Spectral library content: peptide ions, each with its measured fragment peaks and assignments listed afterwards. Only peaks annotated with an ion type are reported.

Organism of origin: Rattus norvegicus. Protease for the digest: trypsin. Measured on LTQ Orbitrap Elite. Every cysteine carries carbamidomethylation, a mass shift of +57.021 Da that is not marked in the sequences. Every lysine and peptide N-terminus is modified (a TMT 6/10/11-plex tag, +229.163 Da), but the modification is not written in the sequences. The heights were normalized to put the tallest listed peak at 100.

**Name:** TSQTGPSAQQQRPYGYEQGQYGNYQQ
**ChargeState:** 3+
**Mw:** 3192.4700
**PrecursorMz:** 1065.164
101.072, 19 [imm. Q];
136.076, 100 [imm. Y];
147.076, 35 [y1];
230.170, 39 [tag ion];
257.124, 68 [y2-18];
258.108, 61 [y2-17];
275.135, 29 [y2];
292.129, 32 [int(QY)];
331.218, 20 [b1];
335.135, 35 [int(YGN)];
418.250, 15 [b2];
546.308, 31 [b3];
647.356, 29 [b4];
704.378, 29 [b5];
750.392, 41 [b12^2+];
880.450, 13 [b14^2+];
888.462, 14 [b7];
908.961, 14 [b15^2+];
959.502, 15 [b8];
990.493, 28 [b16^2+];
1055.013, 49 [b17^2+];
1087.562, 17 [b9];
1119.042, 33 [b18^2+];
1147.554, 25 [b19^2+];
1211.584, 48 [b20^2+];
1378.645, 24 [b23^2+]
How sure: 0.99